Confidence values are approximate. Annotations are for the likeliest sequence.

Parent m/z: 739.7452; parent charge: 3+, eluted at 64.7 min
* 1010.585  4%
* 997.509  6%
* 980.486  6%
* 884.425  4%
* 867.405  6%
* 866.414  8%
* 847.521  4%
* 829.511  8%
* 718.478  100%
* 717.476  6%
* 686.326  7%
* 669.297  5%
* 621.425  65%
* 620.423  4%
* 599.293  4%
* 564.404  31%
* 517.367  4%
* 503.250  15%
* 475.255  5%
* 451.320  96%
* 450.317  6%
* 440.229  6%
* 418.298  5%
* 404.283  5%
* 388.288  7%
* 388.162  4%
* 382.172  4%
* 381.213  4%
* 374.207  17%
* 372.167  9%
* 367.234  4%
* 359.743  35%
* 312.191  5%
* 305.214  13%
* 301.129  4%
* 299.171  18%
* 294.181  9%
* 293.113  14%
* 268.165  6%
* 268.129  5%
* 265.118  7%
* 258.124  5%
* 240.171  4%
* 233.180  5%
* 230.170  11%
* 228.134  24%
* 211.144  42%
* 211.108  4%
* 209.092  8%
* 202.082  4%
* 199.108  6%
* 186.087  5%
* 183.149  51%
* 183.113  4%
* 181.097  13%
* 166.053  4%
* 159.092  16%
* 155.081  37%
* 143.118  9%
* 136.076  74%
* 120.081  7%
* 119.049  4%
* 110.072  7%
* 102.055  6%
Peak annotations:
m/z 451.320: y1 +K(tmtpro)
m/z 564.404: y2 +L
m/z 621.425: y3 +G
m/z 718.478: y4 +P
m/z 359.743: y4²⁺
m/z 847.521: y5 +E
m/z 1010.585: y6 +Y
m/z 228.134: b2 +IN
m/z 299.171: b3 +A
m/z 599.293: b5 +WN
m/z 686.326: b6 +S
m/z 884.425: b8 +PT
m/z 997.509: b9 +L
m/z 829.511: y5-H2O
m/z 211.108: b2-NH3
m/z 669.297: b6-NH3
m/z 866.414: b8-H2O
m/z 867.405: b8-NH3
m/z 980.486: b9-NH3
m/z 155.081: int(PG)
m/z 181.097: int(PT-H2O)
m/z 183.149: int(LP-CO)
m/z 186.087: int(NA)
m/z 199.108: int(PT)
m/z 202.082: int(NS)
m/z 211.144: int(LP)
m/z 258.124: int(AW)
m/z 265.118: int(YE-CO)
m/z 268.165: int(PGL)
m/z 293.113: int(YE)
m/z 294.181: int(PTL-H2O)
m/z 301.129: int(WN)
m/z 312.191: int(PTL)
m/z 372.167: int(NAW)
m/z 374.207: int(PIY)
m/z 388.162: int(WNS)
m/z 503.250: int(PIYE)
m/z 102.055: Imm-E
m/z 136.076: Imm-Y
m/z 159.092: Imm-W
m/z 305.214: tag ion
Candidates:
1. INAWNSPTLPIYEPGLK(tmtpro) (0.99)
Chemical formula: C98[13C]7H162N22[15N]2O28; Monoisotopic mass: 2216.2166 Da; Precursor mass error: -1.3 ppm; Matched intensity: 86%; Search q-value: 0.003; Source protein: UDP-glucose 6-dehydrogenase (UGDH, O60701); Neutral mass: 2216.214 Da; Residues whose order the peaks leave open: I1-N2, W4-N5, P7-T8, P10-I11

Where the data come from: Source organism: Homo sapiens. The sample: strain: PC3; fraction: 12. Protease: trypsin. Acquisition: HCD on Q Exactive.